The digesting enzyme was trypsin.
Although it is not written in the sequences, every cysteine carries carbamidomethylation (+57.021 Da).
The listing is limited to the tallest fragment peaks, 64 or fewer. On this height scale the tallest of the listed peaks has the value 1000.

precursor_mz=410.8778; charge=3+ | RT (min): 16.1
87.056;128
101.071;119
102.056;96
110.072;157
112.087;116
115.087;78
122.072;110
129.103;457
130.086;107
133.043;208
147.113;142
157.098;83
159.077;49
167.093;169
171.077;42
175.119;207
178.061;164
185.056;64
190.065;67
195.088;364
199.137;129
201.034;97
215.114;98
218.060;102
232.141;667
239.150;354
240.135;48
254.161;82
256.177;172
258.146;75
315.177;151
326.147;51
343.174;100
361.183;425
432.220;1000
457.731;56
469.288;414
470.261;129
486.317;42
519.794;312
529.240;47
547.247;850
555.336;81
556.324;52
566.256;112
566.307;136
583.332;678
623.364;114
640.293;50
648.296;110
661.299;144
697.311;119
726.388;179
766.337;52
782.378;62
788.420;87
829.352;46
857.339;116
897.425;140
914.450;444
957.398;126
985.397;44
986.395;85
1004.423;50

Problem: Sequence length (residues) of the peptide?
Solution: Residue count: 11.

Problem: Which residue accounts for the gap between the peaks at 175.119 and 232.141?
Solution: Gap: 57.022 | Match: glycine (G) | Residue mass: 57.021

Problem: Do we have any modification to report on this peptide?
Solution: Modifications to report: none.

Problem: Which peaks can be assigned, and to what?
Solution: 87.056 is imm(N) | 102.056 is imm(E) | 112.087 is imm(R-NH3) | 175.119 is y1 | 215.114 is y2-NH3 | 232.141 is y2 | 239.150 is b2-NH3 | 256.177 is b2 | 343.174 is y3-H2O | 361.183 is y3 | 432.220 is y4 | 469.288 is b4 | 529.240 is y5-H2O | 547.247 is y5 | 555.336 is a5 | 566.307 is b5-NH3 | 583.332 is b5 | 648.296 is y6 | 782.378 is b7-NH3

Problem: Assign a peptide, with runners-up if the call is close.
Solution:
- VRVNNTDAEGR (very high, 99%)